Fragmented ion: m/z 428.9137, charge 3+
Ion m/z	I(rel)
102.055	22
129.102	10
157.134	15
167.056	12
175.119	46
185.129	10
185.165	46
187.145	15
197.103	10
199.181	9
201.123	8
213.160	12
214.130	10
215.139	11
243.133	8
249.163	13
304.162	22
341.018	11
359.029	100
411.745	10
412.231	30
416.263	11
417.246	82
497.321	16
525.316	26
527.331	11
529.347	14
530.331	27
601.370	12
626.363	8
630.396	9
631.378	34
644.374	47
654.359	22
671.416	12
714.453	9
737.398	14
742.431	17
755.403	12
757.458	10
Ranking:
1) GRPTLETILER (near certain)
Calculated monoisotopic mass: 1283.7197 Da
Precursor mass error: -0.4 ppm
Share of listed intensity explained: 50%
Backbone bonds with an ion: 8 of 10
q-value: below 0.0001
Protein match: Translation initiation factor IF-2 (infB, Q0RDS4)
Position in protein: 801-811
Protein's organism: Frankia alni
Observed mass: 1283.719 Da
Stretches of unproven order: G1-R2, P3-T4
Peak labels: imm E (102.055), y1 (175.119), int. TL-CO (187.145), b2-NH3 (197.103), b2 (214.130), int. TL (215.139), int. LE (243.133), y2 (304.162), b4 (412.231), y3 (417.246), a5 (497.321), b5 (525.316), y4 (530.331), a6 (626.363), y5 (631.378), b6 (654.359), b7-H2O (737.398), b7 (755.403)

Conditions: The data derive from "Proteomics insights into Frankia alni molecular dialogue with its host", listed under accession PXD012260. Sample source (organism): Frankia alni ACN14a. Sample conditions: strain: ACN14a. Proteins were proteolysed with trypsin. The measurements were made on Q Exactive.